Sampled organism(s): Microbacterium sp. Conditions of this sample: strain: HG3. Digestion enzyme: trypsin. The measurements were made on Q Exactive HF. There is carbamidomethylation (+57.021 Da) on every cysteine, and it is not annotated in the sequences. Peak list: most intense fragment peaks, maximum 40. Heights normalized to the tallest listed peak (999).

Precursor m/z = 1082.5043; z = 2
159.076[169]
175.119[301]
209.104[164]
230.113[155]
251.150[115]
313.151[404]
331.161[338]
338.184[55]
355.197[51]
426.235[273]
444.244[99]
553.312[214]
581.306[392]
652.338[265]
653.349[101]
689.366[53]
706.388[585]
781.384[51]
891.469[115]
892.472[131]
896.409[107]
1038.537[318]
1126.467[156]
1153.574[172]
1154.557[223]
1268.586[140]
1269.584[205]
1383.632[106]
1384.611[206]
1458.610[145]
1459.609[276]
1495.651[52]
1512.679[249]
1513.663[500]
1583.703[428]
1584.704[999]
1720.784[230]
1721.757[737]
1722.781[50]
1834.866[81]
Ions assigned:
159.076 → b2
175.119 → y1
209.104 → int HA
230.113 → b3
251.150 → int LH
313.151 → b4-H2O
331.161 → b4
338.184 → y2
426.235 → b5-H2O
444.244 → b5
553.312 → a6
581.306 → b6
652.338 → b7
689.366 → y6-NH3
706.388 → y6
781.384 → b8
891.469 → y8
892.472 → y8 M+1
896.409 → b9
1038.537 → y9
1126.467 → b11
1153.574 → y10
1268.586 → y11
1269.584 → y11 M+1
1383.632 → y12
1458.610 → b14
1495.651 → y13-NH3
1512.679 → y13
1583.703 → y14
Best hit: SAATLHAEDDDFGQPGTLYR, probability 99%
Chemical formula: C93H138N26O34 | Calculated monoisotopic mass: 2162.9869 Da | Explained intensity: 63% | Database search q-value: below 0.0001 | Measured neutral mass: 2162.994 Da | Residues the ladder does not order: S1-A2, G13-Q14, P15-L18